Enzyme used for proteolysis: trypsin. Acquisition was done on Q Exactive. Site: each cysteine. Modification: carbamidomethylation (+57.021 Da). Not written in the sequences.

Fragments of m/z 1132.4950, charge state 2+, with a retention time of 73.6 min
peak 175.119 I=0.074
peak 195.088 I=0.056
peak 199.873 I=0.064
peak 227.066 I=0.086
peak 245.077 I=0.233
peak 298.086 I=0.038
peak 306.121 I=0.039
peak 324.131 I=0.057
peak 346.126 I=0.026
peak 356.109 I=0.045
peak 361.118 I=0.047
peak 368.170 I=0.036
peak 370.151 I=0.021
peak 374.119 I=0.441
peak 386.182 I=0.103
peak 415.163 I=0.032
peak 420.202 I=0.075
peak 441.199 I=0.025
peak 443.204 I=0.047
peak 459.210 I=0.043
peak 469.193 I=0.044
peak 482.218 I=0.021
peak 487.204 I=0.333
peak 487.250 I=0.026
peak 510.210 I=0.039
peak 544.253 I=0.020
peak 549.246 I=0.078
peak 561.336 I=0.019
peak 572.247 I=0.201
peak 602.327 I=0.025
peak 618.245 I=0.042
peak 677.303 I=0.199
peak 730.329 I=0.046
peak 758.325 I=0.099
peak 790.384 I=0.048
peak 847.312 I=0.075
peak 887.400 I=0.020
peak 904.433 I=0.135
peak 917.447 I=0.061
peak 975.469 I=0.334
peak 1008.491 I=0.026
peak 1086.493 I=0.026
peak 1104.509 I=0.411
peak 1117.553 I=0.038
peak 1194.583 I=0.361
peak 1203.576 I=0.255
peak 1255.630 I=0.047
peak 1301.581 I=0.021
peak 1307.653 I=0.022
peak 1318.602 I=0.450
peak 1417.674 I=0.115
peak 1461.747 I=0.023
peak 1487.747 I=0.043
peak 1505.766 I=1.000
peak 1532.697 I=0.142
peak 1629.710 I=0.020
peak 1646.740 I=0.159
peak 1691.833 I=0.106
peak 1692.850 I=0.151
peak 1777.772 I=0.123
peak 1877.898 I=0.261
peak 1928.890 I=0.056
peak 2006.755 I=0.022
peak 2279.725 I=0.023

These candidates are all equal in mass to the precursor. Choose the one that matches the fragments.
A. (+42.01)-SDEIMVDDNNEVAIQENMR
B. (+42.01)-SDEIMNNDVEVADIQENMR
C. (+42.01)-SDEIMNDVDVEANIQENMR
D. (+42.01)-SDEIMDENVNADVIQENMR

C, sequence (+42.01)-SDEIMNDVDVEANIQENMR.

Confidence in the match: 0.99
Identified fragments: 175.119 y1; 420.202 y3; 549.246 y4; 677.303 y5; 790.384 y6; 904.433 y7; 975.469 y8; 1104.509 y9; 1203.576 y10; 1318.602 y11; 1417.674 y12; 1532.697 y13; 1646.740 y14; 1777.772 y15; 245.077 b2; 374.119 b3; 487.204 b4; 618.245 b5; 847.312 b7; 887.400 y7-NH3; 1086.493 y9-H2O; 1301.581 y11-NH3; 1629.710 y14-NH3; 227.066 b2-H2O; 356.109 b3-H2O; 469.193 b4-H2O; 346.126 a3; 459.210 a4; 361.118 internal MND
Likely also present: TFHGEWPTLPEMFEITTAR (2+), giving 386.182 b3; 443.204 b4; 561.336 y5; 572.247 b5; 758.325 b6; 1194.583 y10; 1505.766 y13; 1877.898 y16